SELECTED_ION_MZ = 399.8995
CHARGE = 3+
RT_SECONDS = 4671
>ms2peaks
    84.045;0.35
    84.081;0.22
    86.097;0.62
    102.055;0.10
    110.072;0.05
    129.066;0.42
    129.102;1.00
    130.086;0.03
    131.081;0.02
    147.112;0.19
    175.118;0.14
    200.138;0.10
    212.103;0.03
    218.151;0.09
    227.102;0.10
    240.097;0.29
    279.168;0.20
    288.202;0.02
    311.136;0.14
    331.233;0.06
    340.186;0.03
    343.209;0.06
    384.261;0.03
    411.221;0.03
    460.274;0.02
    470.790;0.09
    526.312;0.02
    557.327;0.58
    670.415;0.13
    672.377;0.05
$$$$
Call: EQAAKLPELAK
Chance of being right: 99%
Close rivals: none close
Measured neutral mass: 1196.677 Da
Residues the ladder does not order: E1-Q2, A3-K5
Fragment annotation: 84.045 (immonium E-H2O) | 84.081 (immonium K-NH3) | 86.097 (immonium L/I) | 102.055 (a1) | 129.102 (y1-H2O) | 130.086 (y1-NH3) | 147.112 (y1) | 200.138 (y2-H2O) | 218.151 (y2) | 227.102 (internal PE) | 240.097 (b2-H2O) | 279.168 (y5++) | 311.136 (b3-H2O) | 331.233 (y3) | 340.186 (internal LPE) | 384.261 (internal AAKL) | 411.221 (internal PELA) | 460.274 (y4) | 470.790 (y9++) | 526.312 (y10-NH3++) | 557.327 (y5) | 670.415 (y6)

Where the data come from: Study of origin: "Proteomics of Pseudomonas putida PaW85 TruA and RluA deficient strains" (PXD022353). The sample analysed here came from Pseudomonas putida KT2440. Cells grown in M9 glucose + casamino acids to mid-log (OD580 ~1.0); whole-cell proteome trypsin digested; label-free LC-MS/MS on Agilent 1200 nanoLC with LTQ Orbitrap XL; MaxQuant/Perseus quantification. Sample details: strain: PaW85 (KT2440 isogenic); material: whole cells; genotype: rluA deletion; medium: M9 glucose + casamino acids; time: mid-log phase. Proteins were digested with trypsin. Instrument | LTQ Orbitrap XL.